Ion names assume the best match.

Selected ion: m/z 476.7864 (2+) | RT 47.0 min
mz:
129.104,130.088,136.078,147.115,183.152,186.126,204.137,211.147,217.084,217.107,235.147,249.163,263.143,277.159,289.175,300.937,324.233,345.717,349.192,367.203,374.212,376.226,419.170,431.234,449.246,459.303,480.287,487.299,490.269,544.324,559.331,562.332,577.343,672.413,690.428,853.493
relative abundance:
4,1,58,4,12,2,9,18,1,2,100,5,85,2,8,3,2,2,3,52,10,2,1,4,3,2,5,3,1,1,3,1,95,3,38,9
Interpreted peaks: 147.115 y1, 204.137 y2, 367.203 y3, 480.287 y4, 577.343 y5, 289.175 y5++, 690.428 y6, 345.717 y6++, 853.493 y7, 263.143 b2, 376.226 b3, 129.104 y1-H2O, 130.088 y1-NH3, 186.126 y2-H2O, 349.192 y3-H2O, 235.147 a2, 183.152 internal IP-CO, 211.147 internal IP, 249.163 internal YI-CO, 277.159 internal YI, 324.233 internal IPI, 374.212 internal YIP, 431.234 internal PIYG, 487.299 internal YIPI, 136.078 imm(Y)
Leading candidate: VYIPIYGK (high)
Error: +16.0 ppm
Matched intensity: 96%
Backbone bonds with an ion: 7 of 7
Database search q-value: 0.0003
Order not shown by the fragments: none

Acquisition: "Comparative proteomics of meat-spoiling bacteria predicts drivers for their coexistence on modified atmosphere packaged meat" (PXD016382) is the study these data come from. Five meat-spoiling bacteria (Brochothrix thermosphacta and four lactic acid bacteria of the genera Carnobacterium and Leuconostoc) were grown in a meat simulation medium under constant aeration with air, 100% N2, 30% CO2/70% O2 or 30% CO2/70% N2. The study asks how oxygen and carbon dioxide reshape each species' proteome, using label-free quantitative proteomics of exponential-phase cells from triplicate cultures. Conditions of this sample: material: bacterial cells; medium: meat simulation medium; time: exponential growth phase. Digestion of the proteins employed trypsin. Tandem mass spectra were obtained on Q Exactive HF-X by means of HCD fragmentation.